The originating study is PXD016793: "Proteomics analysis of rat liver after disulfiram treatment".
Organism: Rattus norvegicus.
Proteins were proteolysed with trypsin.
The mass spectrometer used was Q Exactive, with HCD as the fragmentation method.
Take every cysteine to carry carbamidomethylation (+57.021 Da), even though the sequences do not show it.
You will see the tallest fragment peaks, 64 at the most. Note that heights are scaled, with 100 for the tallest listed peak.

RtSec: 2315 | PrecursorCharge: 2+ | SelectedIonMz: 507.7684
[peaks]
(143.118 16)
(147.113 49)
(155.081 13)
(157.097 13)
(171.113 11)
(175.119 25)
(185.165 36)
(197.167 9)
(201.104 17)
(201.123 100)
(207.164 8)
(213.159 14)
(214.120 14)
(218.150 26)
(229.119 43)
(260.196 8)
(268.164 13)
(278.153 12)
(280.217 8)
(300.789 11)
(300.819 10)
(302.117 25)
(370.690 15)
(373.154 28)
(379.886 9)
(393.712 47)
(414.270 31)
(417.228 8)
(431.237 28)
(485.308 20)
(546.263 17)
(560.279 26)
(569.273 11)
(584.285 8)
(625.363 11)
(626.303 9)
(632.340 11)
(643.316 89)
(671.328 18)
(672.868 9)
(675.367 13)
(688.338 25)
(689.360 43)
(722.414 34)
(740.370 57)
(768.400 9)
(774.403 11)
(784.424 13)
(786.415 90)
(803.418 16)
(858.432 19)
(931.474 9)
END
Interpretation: VEPGM(ox)APVAK
How sure: confident
Calculated mass: 1013.5216 Da
Share of listed intensity explained: 48%
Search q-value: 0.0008
Neutral mass: 1013.522 Da
Stretches of unproven order: V1-E2, P7-V8
Peaks accounted for:
* 147.113 = y1
* 201.123 = a2
* 218.150 = y2
* 229.119 = b2
* 268.164 = internal APV
* 302.117 = internal PGM(ox)
* 373.154 = internal PGM(ox)A
* 393.712 = y8++
* 414.270 = y4
* 485.308 = y5
* 569.273 = internal PGM(ox)APV
* 625.363 = y7-CH4SO
* 632.340 = y6
* 689.360 = y7
* 722.414 = y8-CH4SO
* 786.415 = y8